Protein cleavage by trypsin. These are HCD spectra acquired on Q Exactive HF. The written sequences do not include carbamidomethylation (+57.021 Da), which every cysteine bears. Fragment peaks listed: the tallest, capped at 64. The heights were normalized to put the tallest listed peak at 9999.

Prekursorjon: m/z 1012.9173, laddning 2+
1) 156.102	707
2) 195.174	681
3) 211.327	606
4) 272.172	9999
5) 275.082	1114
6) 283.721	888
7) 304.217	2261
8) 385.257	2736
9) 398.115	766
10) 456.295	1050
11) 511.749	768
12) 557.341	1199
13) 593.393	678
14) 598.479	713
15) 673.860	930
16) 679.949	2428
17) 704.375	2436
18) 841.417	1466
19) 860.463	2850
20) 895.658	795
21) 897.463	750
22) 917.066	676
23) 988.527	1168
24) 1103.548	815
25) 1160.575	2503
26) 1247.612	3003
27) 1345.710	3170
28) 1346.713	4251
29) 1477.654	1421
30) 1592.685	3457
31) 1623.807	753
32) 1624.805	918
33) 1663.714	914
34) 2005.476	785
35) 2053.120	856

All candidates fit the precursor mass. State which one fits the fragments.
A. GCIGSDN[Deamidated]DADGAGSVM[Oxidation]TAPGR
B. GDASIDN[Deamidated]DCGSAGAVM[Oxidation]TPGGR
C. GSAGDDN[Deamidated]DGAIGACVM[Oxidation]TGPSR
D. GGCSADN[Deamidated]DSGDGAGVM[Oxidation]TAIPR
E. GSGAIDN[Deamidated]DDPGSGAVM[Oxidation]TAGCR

D, i.e. GGCSADN[Deamidated]DSGDGAGVM[Oxidation]TAIPR.

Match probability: 98%
Peak annotations:
272.17 → y2
275.08 → b3
385.26 → y3
456.30 → y4
557.34 → y5
704.38 → y6
860.46 → y8
988.53 → y10
1103.55 → y11
1160.58 → y12
1247.61 → y13
1477.65 → y15
1592.69 → y16
1663.71 → y17